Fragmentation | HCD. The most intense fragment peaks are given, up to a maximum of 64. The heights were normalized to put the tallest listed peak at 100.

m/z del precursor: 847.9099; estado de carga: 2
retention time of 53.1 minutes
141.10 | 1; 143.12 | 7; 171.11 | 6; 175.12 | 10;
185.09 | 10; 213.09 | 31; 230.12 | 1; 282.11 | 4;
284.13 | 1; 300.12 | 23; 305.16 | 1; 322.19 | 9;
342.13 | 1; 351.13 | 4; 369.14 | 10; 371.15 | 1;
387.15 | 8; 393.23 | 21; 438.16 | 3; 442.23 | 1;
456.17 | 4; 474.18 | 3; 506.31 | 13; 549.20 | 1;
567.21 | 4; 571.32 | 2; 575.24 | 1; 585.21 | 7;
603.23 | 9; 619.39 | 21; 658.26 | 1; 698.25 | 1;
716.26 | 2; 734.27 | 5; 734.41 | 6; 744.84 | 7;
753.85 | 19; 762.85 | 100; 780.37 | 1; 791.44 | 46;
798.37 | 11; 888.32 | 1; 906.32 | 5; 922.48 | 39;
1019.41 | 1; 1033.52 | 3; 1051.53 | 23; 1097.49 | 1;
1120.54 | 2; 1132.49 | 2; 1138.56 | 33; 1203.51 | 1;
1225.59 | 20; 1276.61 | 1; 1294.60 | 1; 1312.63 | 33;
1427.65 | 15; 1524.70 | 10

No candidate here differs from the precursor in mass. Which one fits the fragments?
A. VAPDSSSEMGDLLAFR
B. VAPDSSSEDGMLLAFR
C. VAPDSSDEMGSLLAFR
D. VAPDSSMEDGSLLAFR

VAPDSSSEMGDLLAFR (A).

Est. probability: 99%
Fragment ions: 143.12 is a2, 171.11 is b2, 175.12 is y1, 185.09 is internal-PD-CO, 213.09 is internal-PD, 282.11 is internal-PDS-H2O, 284.13 is internal-APD, 300.12 is internal-PDS, 305.16 is y2-NH3, 322.19 is y2, 387.15 is internal-PDSS, 393.23 is y3, 474.18 is internal-PDSSS, 506.31 is y4, 603.23 is internal-PDSSSE, 619.39 is y5, 734.41 is y6, 753.85 is y14-H2O 2+, 762.85 is y14 2+, 791.44 is y7, 798.37 is y15 2+, 922.48 is y8, 1051.53 is y9, 1120.54 is y10-H2O, 1138.56 is y10, 1225.59 is y11, 1312.63 is y12, 1427.65 is y13, 1524.70 is y14